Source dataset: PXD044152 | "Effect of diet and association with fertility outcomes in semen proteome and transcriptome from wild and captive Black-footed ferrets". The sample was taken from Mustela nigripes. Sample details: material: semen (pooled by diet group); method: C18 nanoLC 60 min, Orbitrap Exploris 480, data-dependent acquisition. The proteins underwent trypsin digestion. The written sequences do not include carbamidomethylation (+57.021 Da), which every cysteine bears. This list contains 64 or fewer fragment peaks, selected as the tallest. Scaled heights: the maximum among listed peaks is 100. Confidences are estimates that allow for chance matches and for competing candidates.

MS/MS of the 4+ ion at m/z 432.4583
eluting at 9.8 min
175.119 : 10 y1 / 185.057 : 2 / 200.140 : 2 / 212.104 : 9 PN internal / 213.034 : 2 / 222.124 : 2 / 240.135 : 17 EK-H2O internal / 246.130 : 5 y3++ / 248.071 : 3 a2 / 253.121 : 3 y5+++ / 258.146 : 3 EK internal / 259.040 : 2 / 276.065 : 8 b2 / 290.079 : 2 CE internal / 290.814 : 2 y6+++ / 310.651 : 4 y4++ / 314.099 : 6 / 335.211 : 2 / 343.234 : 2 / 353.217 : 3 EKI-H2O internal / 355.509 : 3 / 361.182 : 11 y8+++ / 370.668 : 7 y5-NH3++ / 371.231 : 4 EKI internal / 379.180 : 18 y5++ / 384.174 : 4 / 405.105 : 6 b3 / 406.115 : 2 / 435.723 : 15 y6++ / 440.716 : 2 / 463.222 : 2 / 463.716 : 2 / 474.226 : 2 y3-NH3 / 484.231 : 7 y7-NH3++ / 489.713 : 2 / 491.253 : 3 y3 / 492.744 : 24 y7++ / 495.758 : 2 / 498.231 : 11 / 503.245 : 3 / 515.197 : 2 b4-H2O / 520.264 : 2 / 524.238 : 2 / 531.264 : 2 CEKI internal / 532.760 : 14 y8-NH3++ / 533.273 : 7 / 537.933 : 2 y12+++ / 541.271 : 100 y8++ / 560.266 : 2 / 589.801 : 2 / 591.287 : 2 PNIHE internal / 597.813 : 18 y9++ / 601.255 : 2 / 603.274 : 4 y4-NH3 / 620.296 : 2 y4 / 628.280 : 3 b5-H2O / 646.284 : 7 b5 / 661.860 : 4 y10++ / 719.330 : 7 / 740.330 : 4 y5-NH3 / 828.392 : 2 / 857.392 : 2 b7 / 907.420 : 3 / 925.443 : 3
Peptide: DCEKIPNIHECRR (prob. 99%)
Chemical formula: C69H115N25O23S2 | Mass error: +0.1 ppm | Matched intensity: 80% | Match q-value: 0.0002 | Observed mass: 1725.804 Da